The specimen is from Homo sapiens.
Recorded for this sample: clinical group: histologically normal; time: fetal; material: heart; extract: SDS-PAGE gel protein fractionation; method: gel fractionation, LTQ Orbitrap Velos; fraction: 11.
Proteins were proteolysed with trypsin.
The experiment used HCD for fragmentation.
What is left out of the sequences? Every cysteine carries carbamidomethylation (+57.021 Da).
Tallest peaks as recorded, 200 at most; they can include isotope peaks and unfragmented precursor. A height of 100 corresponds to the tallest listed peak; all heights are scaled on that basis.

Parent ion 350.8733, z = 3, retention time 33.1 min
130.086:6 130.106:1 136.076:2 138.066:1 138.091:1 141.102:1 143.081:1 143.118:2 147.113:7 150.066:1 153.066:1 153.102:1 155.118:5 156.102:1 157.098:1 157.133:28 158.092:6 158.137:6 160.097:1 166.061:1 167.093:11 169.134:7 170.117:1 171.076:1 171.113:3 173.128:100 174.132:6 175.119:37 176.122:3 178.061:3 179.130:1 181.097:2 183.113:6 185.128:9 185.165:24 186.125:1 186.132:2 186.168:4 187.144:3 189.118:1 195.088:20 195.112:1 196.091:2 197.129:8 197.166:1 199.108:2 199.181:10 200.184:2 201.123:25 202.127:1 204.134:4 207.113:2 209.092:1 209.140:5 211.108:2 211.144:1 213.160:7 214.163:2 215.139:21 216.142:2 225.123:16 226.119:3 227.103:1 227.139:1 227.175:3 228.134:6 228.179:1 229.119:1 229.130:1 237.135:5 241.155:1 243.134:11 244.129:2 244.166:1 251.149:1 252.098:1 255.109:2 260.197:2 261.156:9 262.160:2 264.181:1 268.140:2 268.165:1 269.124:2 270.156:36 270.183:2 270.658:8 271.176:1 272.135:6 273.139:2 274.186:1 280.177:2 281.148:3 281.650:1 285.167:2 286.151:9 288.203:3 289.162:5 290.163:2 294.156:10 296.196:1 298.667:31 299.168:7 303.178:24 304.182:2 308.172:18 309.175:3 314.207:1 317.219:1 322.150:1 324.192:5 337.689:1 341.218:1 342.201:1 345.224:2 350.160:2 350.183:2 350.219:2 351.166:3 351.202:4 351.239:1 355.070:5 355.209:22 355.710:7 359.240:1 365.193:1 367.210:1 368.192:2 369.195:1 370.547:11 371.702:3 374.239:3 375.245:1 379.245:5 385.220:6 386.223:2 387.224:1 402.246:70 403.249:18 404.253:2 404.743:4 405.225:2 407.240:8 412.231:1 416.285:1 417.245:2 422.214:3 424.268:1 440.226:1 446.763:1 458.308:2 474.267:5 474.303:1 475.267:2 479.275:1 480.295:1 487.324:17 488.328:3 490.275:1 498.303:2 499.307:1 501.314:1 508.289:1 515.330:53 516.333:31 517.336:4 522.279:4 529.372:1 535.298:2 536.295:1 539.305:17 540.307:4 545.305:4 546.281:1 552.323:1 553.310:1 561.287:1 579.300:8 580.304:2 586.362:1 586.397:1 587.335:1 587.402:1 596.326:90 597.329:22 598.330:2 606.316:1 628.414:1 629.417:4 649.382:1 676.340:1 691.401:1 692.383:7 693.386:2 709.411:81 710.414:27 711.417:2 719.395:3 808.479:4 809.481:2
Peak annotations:
175.12,y1+
303.18,y2+
402.25,y3+
539.31,y4+
270.16,y4++
596.33,y5+
298.67,y5++
709.41,y6+
355.21,y6++
808.48,y7+
404.74,y7++
243.13,b2+
342.20,b3+
158.09,y1-NH3+
285.17,y2-H2O+
286.15,y2-NH3+
385.22,y3-NH3+
522.28,y4-NH3+
579.30,y5-NH3+
692.38,y6-NH3+
225.12,b2-H2O+
324.19,b3-H2O+
215.14,a2+
314.21,a3+
143.12,int. LG-CO
167.09,int. GH-CO
171.11,int. LG
173.13,int. TV-CO
183.11,int. TV-H2O
185.17,int. VL-CO
195.09,int. GH
201.12,int. TV
209.14,int. HV-CO
213.16,int. VL
228.13,int. VQ
237.14,int. HV
270.18,int. VLG
294.16,int. GHV
308.17,int. LGH
365.19,int. HVQ
407.24,int. VLGH
422.21,int. GHVQ
174.13,int. TV-CO isotope
176.12,y1+ isotope
186.17,int. VL-CO isotope
196.09,int. GH isotope
202.13,int. TV isotope
214.16,int. VL isotope
216.14,a2+ isotope
270.66,y4++ isotope
299.17,y5++ isotope
304.18,y2+ isotope
309.18,int. LGH isotope
355.71,y6++ isotope
386.22,y3-NH3+ isotope
403.25,y3+ isotope
404.25,y3+ 2nd isotope
540.31,y4+ isotope
580.30,y5-NH3+ isotope
597.33,y5+ isotope
598.33,y5+ 2nd isotope
693.39,y6-NH3+ isotope
710.41,y6+ isotope
711.42,y6+ 2nd isotope
809.48,y7+ isotope
Sequence: [Acetyl]-VTVLGHVQR
Match probability: 99%
Alternatives: none close
Mods: acetylation on the N-terminus
Precursor mass error: -0.1 ppm
Intensity explained: 69%
Stretches of unproven order: V1-T2